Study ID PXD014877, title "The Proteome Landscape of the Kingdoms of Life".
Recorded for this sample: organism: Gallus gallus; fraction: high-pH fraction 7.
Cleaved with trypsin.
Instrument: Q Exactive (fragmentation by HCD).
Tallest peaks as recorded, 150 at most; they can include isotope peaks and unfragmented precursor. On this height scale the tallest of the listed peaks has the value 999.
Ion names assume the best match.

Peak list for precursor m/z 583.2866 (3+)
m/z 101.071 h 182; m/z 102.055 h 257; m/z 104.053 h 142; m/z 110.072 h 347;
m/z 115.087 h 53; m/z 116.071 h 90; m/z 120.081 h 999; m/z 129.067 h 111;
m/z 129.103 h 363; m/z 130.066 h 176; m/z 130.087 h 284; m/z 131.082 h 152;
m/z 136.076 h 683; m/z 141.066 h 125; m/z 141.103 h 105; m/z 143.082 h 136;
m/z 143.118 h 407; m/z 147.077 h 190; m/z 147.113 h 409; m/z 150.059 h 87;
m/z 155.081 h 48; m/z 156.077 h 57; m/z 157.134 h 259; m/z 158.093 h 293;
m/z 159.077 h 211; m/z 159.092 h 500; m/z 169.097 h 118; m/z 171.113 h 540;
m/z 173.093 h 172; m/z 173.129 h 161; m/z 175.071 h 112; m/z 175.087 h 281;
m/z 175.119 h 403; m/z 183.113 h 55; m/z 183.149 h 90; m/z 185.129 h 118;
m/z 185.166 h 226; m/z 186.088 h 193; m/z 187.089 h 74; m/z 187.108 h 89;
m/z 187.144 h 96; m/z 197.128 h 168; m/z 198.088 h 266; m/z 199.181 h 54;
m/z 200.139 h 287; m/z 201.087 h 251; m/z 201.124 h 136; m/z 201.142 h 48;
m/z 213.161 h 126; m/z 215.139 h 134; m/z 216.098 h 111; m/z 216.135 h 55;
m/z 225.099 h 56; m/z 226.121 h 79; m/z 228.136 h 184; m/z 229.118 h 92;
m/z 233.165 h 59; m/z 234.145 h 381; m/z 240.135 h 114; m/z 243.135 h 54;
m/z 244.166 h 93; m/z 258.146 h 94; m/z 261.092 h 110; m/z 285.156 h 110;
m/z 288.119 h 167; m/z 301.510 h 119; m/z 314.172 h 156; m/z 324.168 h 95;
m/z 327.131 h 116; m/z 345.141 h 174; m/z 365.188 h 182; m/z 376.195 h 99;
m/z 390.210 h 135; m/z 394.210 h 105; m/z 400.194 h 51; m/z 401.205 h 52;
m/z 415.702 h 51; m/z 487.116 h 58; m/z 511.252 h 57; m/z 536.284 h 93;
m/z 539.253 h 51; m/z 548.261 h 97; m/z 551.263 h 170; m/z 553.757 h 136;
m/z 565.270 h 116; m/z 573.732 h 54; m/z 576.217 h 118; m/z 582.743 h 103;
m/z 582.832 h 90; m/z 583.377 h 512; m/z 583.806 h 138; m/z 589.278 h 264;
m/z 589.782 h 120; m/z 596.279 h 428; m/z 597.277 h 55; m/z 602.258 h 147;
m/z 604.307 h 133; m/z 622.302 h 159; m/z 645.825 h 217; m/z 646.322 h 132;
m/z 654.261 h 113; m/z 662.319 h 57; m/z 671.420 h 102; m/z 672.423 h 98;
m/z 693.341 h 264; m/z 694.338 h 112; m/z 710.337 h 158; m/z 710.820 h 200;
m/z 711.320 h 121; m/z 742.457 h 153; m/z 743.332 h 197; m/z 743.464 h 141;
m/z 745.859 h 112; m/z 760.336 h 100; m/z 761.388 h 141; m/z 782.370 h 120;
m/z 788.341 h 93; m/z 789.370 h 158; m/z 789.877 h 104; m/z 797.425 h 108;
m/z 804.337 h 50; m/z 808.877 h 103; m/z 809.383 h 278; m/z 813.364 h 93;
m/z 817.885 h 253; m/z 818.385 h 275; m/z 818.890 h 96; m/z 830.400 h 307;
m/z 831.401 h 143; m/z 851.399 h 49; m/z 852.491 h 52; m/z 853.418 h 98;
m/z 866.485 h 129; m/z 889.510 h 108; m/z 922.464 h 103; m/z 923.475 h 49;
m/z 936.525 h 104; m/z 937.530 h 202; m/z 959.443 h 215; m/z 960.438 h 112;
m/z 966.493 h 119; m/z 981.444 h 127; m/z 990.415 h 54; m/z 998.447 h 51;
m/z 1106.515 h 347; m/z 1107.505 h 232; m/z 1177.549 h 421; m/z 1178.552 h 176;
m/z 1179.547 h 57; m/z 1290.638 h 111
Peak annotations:
ion	m/z
Imm-E	102.055
Imm-M	104.053
Imm-H	110.072
Imm-F	120.081
y1-18	129.103
y1-17	130.087
a2	143.118
y1	147.113
Imm-W	159.092
b2	171.113
internal GSA-18	198.088
y2-18	200.139
y2-17	201.124
y2-18+i	201.142
internal GSA	216.098
b3-18	240.135
b3	258.146
internal SAE	288.119
internal AEL	314.172
internal GSAE	345.141
y3	365.188
internal SAEL	401.205
y7^2	415.702
y4	551.263
y9^2	553.757
y10^2	589.278
y10^2+i	589.782
y5	622.302
y11^2	645.825
y11^2+i	646.322
y6	693.341
y6+i	694.338
y12^2	710.337
y13^2	745.859
y14^2	789.370
y14^2+i	789.877
y15-18^2	808.877
y15-17^2	809.383
y7-17	813.364
y15^2	817.885
y15^2+i	818.385
y15^2+2i	818.890
y7	830.400
y7+i	831.401
y8	959.443
y8+i	960.438
y9	1106.515
y10	1177.549
y10+i	1178.552
y10+2i	1179.547
y11	1290.638
Possible identities:
- IGSAELAFEHAAWM[Oxidation]AK (prob. 45%)
- IGSAELAFEHAAWMSK (prob. 45%)
Another sequence also explains some of the peaks.
Observed mass: 1746.838 Da